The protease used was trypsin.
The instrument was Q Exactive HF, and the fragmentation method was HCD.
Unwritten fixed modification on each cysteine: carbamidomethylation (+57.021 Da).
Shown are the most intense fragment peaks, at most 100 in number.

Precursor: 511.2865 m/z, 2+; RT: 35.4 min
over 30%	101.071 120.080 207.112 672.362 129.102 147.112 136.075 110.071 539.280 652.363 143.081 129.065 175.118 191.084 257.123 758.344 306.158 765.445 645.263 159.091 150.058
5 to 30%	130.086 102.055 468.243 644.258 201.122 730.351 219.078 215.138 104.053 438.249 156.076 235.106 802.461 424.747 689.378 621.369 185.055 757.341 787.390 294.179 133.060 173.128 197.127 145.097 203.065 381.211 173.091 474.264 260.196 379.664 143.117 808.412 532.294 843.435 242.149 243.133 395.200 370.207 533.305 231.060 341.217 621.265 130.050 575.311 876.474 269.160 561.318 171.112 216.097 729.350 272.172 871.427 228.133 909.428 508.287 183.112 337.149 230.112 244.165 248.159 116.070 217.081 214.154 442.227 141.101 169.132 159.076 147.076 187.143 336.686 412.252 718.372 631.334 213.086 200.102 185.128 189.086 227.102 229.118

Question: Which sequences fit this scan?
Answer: GAQLLASSFK
Reliability: confident, 99%

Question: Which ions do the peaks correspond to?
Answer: 147.11 [y1 +K] | 294.18 [y2 +F] | 381.21 [y3 +S] | 468.24 [y4 +S] | 539.28 [y5 +A] | 652.36 [y6 +L] | 765.45 [y7 +L] | 129.07 [b2 +GA] | 257.12 [b3 +Q] | 370.21 [b4 +L] | 129.10 [y1-H2O] | 130.09 [y1-NH3] | 876.47 [y8-NH3] | 438.25 [y8-H2O++] | 474.26 [y9-NH3++] | 101.07 [a2] | 120.08 [imm F]